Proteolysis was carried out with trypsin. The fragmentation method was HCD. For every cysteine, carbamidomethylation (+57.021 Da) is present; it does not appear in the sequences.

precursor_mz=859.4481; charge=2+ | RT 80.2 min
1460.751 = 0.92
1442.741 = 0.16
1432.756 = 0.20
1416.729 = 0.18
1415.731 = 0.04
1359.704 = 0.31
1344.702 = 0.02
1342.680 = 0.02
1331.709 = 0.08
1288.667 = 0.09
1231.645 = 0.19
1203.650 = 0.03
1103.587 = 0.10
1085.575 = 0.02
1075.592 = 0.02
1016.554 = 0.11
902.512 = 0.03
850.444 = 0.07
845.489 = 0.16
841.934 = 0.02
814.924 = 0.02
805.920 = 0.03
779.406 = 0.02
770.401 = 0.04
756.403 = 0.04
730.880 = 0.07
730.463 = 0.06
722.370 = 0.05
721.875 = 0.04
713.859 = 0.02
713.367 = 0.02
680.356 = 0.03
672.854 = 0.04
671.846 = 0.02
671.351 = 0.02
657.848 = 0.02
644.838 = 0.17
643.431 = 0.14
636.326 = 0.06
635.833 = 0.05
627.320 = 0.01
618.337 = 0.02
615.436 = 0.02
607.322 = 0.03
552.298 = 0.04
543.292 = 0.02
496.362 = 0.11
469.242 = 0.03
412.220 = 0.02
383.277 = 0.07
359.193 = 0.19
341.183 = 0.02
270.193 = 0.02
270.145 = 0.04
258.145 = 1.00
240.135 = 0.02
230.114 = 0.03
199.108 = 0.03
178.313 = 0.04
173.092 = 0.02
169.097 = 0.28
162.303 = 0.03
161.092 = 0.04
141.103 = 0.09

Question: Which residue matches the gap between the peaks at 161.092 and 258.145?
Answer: The observed gap, 97.053, agrees with the residue mass of proline (P), 97.053.

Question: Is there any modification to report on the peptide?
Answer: No, none to report.

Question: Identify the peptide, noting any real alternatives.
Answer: RLLLFSDGNSQGATPAA 0.99

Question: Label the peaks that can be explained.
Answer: 141.103: int PA-28, 161.092: y2, 169.097: int PA, 173.092: int AT, 199.108: int TP, 230.114: int GAT, 240.135: y3-18, 258.145: y3, 270.145: int ATP, 270.193: b2, 341.183: y4-18, 359.193: y4, 383.277: b3, 412.220: y5-18, 469.242: y6-18, 496.362: b4, 543.292: b10-18^2+, 552.298: b10^2+, 607.322: b11-18^2+, 615.436: a5, 635.833: b12-18^2+, 636.326: b12-17^2+, 643.431: b5, 644.838: b12^2+, 671.351: b13-18^2+, 671.846: b13-17^2+, 680.356: b13^2+, 721.875: b14-18^2+, 722.370: b14-17^2+, 730.463: b6, 730.880: b14^2+, 770.401: b15-18^2+, 779.406: b15^2+, 805.920: b16-18^2+, 814.924: b16^2+, 845.489: b7, 850.444: precursor-18^2+, 902.512: b8, 1016.554: b9, 1075.592: a10, 1085.575: b10-18, 1103.587: b10, 1203.650: a11, 1231.645: b11, 1288.667: b12, 1331.709: a13, 1342.680: b13-17, 1359.704: b13, 1432.756: a14, 1442.741: b14-18, 1460.751: b14